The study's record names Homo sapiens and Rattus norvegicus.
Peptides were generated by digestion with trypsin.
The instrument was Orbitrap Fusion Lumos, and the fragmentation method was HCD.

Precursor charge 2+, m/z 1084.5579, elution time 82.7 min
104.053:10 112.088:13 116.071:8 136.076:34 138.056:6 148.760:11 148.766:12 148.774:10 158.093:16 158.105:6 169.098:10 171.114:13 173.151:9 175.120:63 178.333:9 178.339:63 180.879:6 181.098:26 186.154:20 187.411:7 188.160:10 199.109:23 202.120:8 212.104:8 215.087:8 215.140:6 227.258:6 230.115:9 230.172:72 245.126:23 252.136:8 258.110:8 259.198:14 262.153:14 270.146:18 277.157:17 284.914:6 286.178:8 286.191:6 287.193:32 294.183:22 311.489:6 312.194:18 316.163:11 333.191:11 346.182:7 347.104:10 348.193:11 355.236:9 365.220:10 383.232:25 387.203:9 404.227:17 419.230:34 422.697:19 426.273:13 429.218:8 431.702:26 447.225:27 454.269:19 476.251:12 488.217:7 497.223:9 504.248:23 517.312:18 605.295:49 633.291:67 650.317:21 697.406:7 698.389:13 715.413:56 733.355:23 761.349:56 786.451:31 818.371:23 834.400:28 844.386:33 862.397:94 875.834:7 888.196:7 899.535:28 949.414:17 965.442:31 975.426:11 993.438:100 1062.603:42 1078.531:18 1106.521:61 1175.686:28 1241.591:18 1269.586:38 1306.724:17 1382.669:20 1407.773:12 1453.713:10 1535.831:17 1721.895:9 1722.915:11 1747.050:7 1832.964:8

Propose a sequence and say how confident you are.
(tmt)-GC(cam)GEQTMIYLAPTLAASR - 0.99

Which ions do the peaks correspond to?
104.053 -> M immonium, 112.088 -> R-17 immonium, 136.076 -> Y immonium, 158.093 -> y1-17, 169.098 -> internal-AP, 171.114 -> internal-PT-28, 175.120 -> y1, 181.098 -> internal-PT-18, 199.109 -> internal-PT, 202.120 -> internal-QT-28, 212.104 -> internal-QT-18, 215.140 -> internal-TL, 230.115 -> internal-QT, 230.172 -> tag ion, 245.126 -> y2-17, 252.136 -> internal-APT-18, 258.110 -> internal-EQ, 259.198 -> a1, 262.153 -> y2, 270.146 -> internal-APT, 277.157 -> internal-IY, 286.178 -> internal-TLA, 287.193 -> b1, 294.183 -> internal-PTL-18, 312.194 -> internal-PTL, 316.163 -> y3-17, 333.191 -> y3, 346.182 -> internal-TMI, 347.104 -> internal-C(cam)GE, 348.193 -> internal-YLA, 383.232 -> internal-LAPT, 387.203 -> y4-17, 404.227 -> y4, 419.230 -> a2, 429.218 -> b2-18, 447.225 -> b2, 454.269 -> internal-PTLAA, 476.251 -> a3, 504.248 -> b3, 517.312 -> y5, 605.295 -> a4, 633.291 -> b4, 697.406 -> y7-18, 698.389 -> y7-17, 715.413 -> y7, 733.355 -> a5, 761.349 -> b5, 786.451 -> y8, 834.400 -> a6, 844.386 -> b6-18, 862.397 -> b6, 899.535 -> y9, 965.442 -> a7, 975.426 -> b7-18, 993.438 -> b7, 1062.603 -> y10, 1078.531 -> a8, 1106.521 -> b8, 1175.686 -> y11, 1241.591 -> a9, 1269.586 -> b9, 1306.724 -> y12, 1382.669 -> b10, 1407.773 -> y13, 1453.713 -> b11, 1535.831 -> y14, 1721.895 -> y16

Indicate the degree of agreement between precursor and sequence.
The calculated m/z equals 1084.5557; accordingly, the error equals +2.0 ppm.